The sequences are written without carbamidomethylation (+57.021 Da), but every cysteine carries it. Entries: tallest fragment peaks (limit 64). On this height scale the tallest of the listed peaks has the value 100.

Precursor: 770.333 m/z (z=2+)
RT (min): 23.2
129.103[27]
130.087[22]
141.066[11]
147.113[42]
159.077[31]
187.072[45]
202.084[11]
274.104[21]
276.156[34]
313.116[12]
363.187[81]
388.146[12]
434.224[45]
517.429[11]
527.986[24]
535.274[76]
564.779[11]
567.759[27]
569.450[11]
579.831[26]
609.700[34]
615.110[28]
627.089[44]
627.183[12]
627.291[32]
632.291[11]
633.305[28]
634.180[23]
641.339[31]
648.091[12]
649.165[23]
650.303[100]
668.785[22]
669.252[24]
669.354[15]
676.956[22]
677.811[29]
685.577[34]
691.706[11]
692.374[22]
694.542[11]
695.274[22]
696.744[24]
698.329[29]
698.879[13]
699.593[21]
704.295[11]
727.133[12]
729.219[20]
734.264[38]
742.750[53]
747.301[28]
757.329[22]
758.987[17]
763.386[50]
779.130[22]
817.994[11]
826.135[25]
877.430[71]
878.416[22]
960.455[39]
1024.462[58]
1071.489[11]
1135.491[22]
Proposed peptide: GESNQM(+15.99)NLDTASEK
Conf.: confident, 99%
PTMs: oxidation on M6
Chemical formula: C59H98N18O28S
Monoisotopic mass: 1538.6519 Da
Share of listed intensity explained: 45%
Bond coverage: 12 of 13
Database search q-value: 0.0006
Measured neutral mass: 1538.651 Da
Residues the ladder does not order: G1-E2
Matched peaks:
y1-H2O: 129.103
y1-NH3: 130.087
y1: 147.113
a2: 159.077
b2: 187.072
int. SN: 202.084
b3: 274.104
y2: 276.156
y3: 363.187
b4: 388.146
y4: 434.224
y5: 535.274
y10-H2O++: 567.759
y6-H2O: 632.291
y6: 650.303
y12-NH3++: 668.785
y7: 763.386
y8: 877.430
y9: 1024.462
y10-NH3: 1135.491

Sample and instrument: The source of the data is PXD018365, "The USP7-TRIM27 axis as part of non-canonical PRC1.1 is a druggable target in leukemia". Source organism: Homo sapiens. Digestion was done with trypsin. Spectra from Q Exactive, fragmentation method HCD.